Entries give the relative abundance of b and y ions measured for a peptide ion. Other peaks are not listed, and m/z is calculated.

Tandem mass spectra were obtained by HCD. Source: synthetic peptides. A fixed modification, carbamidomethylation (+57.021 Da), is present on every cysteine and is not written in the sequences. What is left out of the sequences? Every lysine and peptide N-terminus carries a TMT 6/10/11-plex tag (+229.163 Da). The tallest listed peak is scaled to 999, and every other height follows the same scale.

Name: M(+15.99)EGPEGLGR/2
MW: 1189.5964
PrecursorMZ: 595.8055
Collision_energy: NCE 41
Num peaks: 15
175.1190 649 y(1)
232.1404 130 y(2)
314.6743 20 y(6)^2
345.2245 50 y(3)
377.2056 70 b(1)
402.2459 939 y(4)
506.2482 70 b(2)
531.2885 30 y(5)
628.3413 200 y(6)
685.3628 999 y(7)
789.3651 50 b(5)
814.4053 470 y(8)
846.3865 120 b(6)
959.4705 20 b(7)
1016.4920 20 b(8)

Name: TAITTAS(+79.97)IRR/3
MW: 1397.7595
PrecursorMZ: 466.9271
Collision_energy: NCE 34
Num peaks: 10
166.1137 90 y(2)^2
175.1190 809 y(1)
222.6557 270 y(3)^2
331.2179 160 b(1)
402.2550 999 b(2)
444.3041 30 y(3)
499.2632 30 y(8)^2
515.3391 869 b(3)
616.3867 300 b(4)
717.4344 80 b(5)

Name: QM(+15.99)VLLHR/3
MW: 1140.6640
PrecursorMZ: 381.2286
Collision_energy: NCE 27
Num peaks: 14
156.5926 40 y(2)^2
175.1190 220 y(1)
213.1346 80 y(3)^2
269.6766 70 y(4)^2
312.1779 340 y(2)
319.2108 10 y(5)^2
358.2288 519 b(1)
425.2619 999 y(3)
505.2642 529 b(2)
538.3460 589 y(4)
604.3326 370 b(3)
637.4144 80 y(5)
717.4167 60 b(4)
830.5007 10 b(5)

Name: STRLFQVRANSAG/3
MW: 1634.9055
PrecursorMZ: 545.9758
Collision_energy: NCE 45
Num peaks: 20
147.0764 320 y(2)
234.1084 67 y(3)
287.6791 506 b(3)^2
317.2022 360 b(1)
344.2212 80 b(4)^2
417.7554 306 b(5)^2
418.2499 493 b(2)
481.7847 999 b(6)^2
531.3189 493 b(7)^2
574.3510 40 b(3)
575.2896 146 y(6)
644.8880 120 b(9)^2
660.3625 53 y(12)^2
674.3580 280 y(7)
802.4166 333 y(8)
834.5035 40 b(5)
949.4850 373 y(9)
962.5621 67 b(6)
1061.6305 40 b(7)
1062.5691 213 y(10)

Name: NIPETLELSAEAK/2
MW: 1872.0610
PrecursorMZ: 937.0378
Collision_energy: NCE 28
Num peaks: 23
344.2131 350 b(1)
376.2757 160 y(1)
447.3128 190 y(2)
457.2972 999 b(2)
576.3555 60 y(3)
647.3926 60 y(4)
683.3926 80 b(4)
708.8928 20 y(11)^2
734.4246 110 y(5)
784.4402 50 b(5)
847.5087 90 y(6)
897.5243 50 b(6)
976.5513 80 y(7)
1026.5669 80 b(7)
1089.6353 40 y(8)
1139.6510 50 b(8)
1190.6830 60 y(9)
1226.6830 40 b(9)
1297.7201 20 b(10)
1319.7256 20 y(10)
1416.7783 480 y(11)
1497.7998 20 b(12)
1529.8624 20 y(12)

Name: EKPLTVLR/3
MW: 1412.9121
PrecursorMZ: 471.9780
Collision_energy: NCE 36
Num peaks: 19
175.1190 929 y(1)
288.2030 40 y(2)
349.7316 10 y(6)^2
358.7390 350 b(2)^2
359.2128 130 b(1)
387.2714 40 y(3)
407.2654 40 b(3)^2
463.8074 280 b(4)^2
488.3191 80 y(4)
514.3312 999 b(5)^2
528.3605 290 y(7)^2
563.8654 709 b(6)^2
601.4032 40 y(5)
620.4075 300 b(7)^2
698.4559 370 y(6)
716.4707 30 b(2)
926.6075 10 b(4)
1027.6552 60 b(5)
1126.7236 20 b(6)

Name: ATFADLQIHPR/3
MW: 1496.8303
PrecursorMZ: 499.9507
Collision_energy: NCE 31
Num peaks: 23
175.1190 110 y(1)
205.1190 110 y(3)^2
261.6610 80 y(4)^2
272.1717 569 y(2)
301.2073 30 b(1)
325.6903 40 y(5)^2
382.2323 170 y(6)^2
402.2550 150 b(2)
409.2306 559 y(3)
439.7458 30 y(7)^2
475.2643 10 y(8)^2
522.3147 669 y(4)
549.3234 320 b(3)
613.8402 50 b(9)^2
620.3605 200 b(4)
650.3733 370 y(5)
735.3875 999 b(5)
763.4573 60 y(6)
848.4716 160 b(6)
878.4843 50 y(7)
949.5214 20 y(8)
976.5301 130 b(7)
1089.6141 40 b(8)

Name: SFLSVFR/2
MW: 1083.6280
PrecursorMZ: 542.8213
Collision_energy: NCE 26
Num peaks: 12
175.1190 989 y(1)
317.2022 150 b(1)
322.1874 50 y(2)
421.2558 60 y(3)
464.2707 130 b(2)
508.2878 70 y(4)
577.3547 150 b(3)
621.3719 70 y(5)
664.3867 290 b(4)
763.4551 999 b(5)
768.4403 190 y(6)
910.5236 729 b(6)

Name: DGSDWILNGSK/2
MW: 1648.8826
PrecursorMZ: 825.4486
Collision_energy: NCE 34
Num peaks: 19
345.1971 230 b(1)
376.2757 180 y(1)
402.2186 60 b(2)
463.3078 90 y(2)
489.2506 60 b(3)
520.3292 220 y(3)
604.2776 999 b(4)
634.3721 370 y(4)
747.4562 400 y(5)
790.3569 360 b(5)
860.5403 160 y(6)
903.4410 320 b(6)
1016.5250 200 b(7)
1046.6196 400 y(7)
1130.5680 80 b(8)
1161.6465 50 y(8)
1187.5895 30 b(9)
1274.6215 40 b(10)
1305.7001 100 y(10)